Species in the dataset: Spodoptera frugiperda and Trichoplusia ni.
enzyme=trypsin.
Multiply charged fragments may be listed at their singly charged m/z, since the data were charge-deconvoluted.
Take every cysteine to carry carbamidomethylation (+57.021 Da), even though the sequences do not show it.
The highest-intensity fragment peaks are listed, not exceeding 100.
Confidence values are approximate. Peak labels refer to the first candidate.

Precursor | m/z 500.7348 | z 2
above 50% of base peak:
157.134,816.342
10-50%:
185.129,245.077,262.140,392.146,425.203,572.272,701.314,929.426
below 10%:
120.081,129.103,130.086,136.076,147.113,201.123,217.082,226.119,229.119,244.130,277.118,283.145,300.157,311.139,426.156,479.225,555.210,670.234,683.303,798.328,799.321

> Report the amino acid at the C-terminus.
That is lysine (K).

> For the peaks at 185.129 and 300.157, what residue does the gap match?
Difference 115.028, in line with aspartate (D) (residue mass 115.027).

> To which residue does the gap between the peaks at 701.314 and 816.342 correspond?
The difference is 115.028, which corresponds to aspartate (D), residue mass 115.027.

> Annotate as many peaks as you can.
120.08 imm. F; 129.10 y1-H2O; 130.09 y1-NH3; 136.08 imm. Y; 147.11 y1; 157.13 a2; 185.13 b2; 201.12 LD-CO internal; 217.08 DE-CO internal; 229.12 LD internal; 244.13 y2-H2O; 245.08 DE internal; 262.14 y2; 277.12 EF internal; 283.15 FY-CO internal; 300.16 b3; 311.14 FY internal; 392.15 DEF internal; 425.20 y3; 555.21 DEFY internal; 572.27 y4; 683.30 y5-H2O; 701.31 y5; 798.33 y6-H2O; 799.32 y6-NH3; 816.34 y6; 929.43 y7

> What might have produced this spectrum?
- ALDEFYDK	0.99

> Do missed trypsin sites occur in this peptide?
None were missed.